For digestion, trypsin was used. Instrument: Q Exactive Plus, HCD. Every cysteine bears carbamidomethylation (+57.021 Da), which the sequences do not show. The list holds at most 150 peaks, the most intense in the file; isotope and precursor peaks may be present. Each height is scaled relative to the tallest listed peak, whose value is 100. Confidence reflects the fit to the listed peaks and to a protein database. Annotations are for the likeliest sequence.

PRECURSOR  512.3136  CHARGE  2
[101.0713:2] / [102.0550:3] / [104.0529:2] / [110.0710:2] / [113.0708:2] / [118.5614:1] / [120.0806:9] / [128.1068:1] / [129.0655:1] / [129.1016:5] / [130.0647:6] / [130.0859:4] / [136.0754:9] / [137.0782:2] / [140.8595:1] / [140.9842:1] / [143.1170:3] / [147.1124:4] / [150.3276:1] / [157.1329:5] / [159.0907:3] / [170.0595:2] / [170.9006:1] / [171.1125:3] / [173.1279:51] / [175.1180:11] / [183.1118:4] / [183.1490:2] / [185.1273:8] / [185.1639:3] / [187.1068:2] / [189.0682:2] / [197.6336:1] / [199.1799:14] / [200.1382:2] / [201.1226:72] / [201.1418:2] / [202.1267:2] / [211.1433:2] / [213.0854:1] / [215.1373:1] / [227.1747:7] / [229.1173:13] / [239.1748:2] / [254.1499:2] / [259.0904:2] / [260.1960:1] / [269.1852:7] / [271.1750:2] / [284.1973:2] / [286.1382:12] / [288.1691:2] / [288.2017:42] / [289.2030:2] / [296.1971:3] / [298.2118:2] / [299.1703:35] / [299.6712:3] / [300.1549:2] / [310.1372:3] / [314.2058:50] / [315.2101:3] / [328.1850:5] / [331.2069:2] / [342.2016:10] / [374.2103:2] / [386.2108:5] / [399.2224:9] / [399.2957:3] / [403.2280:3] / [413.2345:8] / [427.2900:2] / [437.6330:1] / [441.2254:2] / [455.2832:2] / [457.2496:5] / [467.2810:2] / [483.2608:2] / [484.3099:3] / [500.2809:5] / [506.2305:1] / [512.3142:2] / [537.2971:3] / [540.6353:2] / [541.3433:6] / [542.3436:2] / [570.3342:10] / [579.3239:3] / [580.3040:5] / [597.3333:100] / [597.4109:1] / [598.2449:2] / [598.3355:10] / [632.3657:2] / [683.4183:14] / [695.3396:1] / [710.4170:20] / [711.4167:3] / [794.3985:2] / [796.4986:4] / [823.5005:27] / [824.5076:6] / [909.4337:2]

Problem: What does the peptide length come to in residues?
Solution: A total of 9 residues.

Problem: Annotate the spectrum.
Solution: y1 +R (175.1180); y2 +L (288.2017); y3 +D (403.2280); y4 +P (500.2809); y5 +P (597.3333); y5++ (299.1703); y6 +L (710.4170); y7 +L (823.5005); b2 +SI (201.1226); b3 +L (314.2058); b4 +L (427.2900); y2-NH3 (271.1750); y5-H2O (579.3239); y5-NH3 (580.3040); b2-H2O (183.1118); b3-H2O (296.1971); a2 (173.1279); a4 (399.2957); precursor++ (512.3142); int(LP-CO) (183.1490); int(IL-CO) (199.1799); int(LP) (211.1433); int(PD) (213.0854); int(IL) (227.1747); int(DL) (229.1173); int(PPD) (310.1372); b2 M+1 (202.1267); y2 M+1 (289.2030); y5++ M+1 (299.6712); b3 M+1 (315.2101); y5 M+1 (598.3355); y6 M+1 (711.4167); y7 M+1 (824.5076)

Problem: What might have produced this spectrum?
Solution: SILLPPDLR
Chance of being right: 99%